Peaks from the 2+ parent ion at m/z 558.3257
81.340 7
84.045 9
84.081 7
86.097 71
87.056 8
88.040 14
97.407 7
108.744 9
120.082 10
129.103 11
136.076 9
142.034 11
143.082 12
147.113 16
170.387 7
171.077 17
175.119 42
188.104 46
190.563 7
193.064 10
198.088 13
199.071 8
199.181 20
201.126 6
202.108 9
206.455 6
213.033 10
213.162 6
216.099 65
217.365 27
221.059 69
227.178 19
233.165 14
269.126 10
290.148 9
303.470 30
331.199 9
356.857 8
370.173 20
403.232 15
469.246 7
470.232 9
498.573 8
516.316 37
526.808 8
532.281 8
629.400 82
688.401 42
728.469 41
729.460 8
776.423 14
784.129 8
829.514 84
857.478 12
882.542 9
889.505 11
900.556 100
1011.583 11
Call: NTATVLLLDR, 99%
Modified residues: none; Formula: C48H86N14O16; Monoisotopic mass: 1114.6346 Da; Matched intensity: 61%; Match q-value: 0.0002; Protein: Ankyrin repeat domain-containing protein 49 (Ankrd49, Q9V3Y0); Position in protein: 163-172; Species: Drosophila melanogaster; Neutral mass: 1114.637 Da; Residues whose order the peaks leave open: N1-T2
Identified fragments:
81.340 7 ?
84.045 9 ?
84.081 7 ?
86.097 71 immonium L/I
87.056 8 a1
88.040 14 immonium D
97.407 7 ?
108.744 9 ?
120.082 10 ?
129.103 11 ?
136.076 9 ?
142.034 11 ?
143.082 12 ?
147.113 16 ?
170.387 7 ?
171.077 17 ?
175.119 42 y1
188.104 46 a2
190.563 7 ?
193.064 10 ?
198.088 13 b2-H2O
199.071 8 b2-NH3
199.181 20 internal LL-CO
201.126 6 internal TV
202.108 9 ?
206.455 6 ?
213.033 10 ?
213.162 6 internal VL
216.099 65 b2
217.365 27 ?
221.059 69 ?
227.178 19 internal LL
233.165 14 ?
269.126 10 b3-H2O
290.148 9 y2
303.470 30 ?
331.199 9 ?
356.857 8 ?
370.173 20 b4-H2O
403.232 15 y3
469.246 7 b5-H2O
470.232 9 ?
498.573 8 ?
516.316 37 y4
526.808 8 ?
532.281 8 ?
629.400 82 y5
688.401 42 ?
728.469 41 y6
729.460 8 ?
776.423 14 ?
784.129 8 ?
829.514 84 y7
857.478 12 ?
882.542 9 y8-H2O
889.505 11 ?
900.556 100 y8
1011.583 11 ?

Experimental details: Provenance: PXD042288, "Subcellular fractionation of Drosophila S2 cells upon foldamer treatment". Organism of origin: Drosophila melanogaster. Experimental condition: material: cultured cells; medium: Schneider's Drosophila medium; time: 48 h. The protease used was trypsin. Mass spectrometer: Q Exactive HF. Fragmentation method: HCD.